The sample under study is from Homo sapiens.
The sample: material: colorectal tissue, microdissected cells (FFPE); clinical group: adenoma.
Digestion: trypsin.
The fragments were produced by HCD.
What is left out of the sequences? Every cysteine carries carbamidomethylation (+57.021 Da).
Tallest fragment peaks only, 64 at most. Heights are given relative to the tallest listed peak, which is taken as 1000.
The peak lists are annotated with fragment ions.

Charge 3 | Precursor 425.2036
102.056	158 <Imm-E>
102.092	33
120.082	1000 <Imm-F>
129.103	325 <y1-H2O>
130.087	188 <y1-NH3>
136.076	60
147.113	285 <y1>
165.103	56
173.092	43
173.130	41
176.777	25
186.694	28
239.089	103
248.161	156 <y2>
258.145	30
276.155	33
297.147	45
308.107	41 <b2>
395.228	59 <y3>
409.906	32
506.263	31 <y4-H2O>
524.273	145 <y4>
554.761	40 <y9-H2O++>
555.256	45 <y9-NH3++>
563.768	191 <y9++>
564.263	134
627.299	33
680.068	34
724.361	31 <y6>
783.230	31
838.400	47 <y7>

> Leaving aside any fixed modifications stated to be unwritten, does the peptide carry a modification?
The answer is no.

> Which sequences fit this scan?
  FCKNAEEFTK (0.99)

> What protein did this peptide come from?
Ubiquitin-conjugating enzyme E2 L3 (UBE2L3, P68036), residues 136 to 145 (other genes whose proteins hold it: 1).

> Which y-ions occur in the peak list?
y1, y2, y3, y4, y6, y7 and y9.

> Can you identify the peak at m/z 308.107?
For m/z 308.107, the assignment is b2: the first 2 residues (FC), charge 1+.